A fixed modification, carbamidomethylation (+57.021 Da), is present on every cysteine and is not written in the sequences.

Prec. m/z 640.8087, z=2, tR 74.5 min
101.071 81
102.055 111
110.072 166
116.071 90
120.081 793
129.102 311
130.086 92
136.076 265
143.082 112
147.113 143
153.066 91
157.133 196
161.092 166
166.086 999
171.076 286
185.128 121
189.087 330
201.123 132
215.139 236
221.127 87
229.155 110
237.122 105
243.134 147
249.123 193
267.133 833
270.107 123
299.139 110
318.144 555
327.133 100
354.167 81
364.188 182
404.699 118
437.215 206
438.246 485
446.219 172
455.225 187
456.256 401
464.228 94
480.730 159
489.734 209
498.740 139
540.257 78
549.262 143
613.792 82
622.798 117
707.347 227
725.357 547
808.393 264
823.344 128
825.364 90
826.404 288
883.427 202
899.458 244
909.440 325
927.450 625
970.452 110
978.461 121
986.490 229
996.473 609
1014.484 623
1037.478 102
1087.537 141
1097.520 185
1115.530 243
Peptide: EGLRPGDTTSTF, 99%
Chemical formula: C54H85N15O21
Theoretical neutral mass: 1279.6044 Da
Mass error: -1.2 ppm
Explained intensity: 66%
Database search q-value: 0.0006
Protein's organism: Homo sapiens
Peptide ends: one end was not made by the enzyme
Identified fragments: 102.055 [a1] | 120.081 [immonium F] | 161.092 [internal TS-CO] | 166.086 [y1] | 171.076 [internal TS-H2O] | 189.087 [internal TS] | 249.123 [y2-H2O] | 267.133 [y2] | 270.107 [internal PGD] | 354.167 [y3] | 404.699 [b8-H2O^2] | 438.246 [b4-H2O] | 455.225 [b9-H2O^2] | 456.256 [b4] | 464.228 [b9^2] | 498.740 [b10-H2O^2] | 549.262 [b11-H2O^2] | 707.347 [b7-H2O] | 725.357 [b7] | 808.393 [b8-H2O] | 825.364 [y8] | 826.404 [b8] | 899.458 [a9] | 909.440 [b9-H2O] | 927.450 [b9] | 986.490 [a10] | 996.473 [b10-H2O] | 1014.484 [b10] | 1087.537 [a11] | 1097.520 [b11-H2O] | 1115.530 [b11]

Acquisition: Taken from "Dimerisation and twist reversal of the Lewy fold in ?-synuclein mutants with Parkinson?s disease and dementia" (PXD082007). Taxon: Homo sapiens. The digesting enzyme was trypsin. Which fragmentation method? HCD.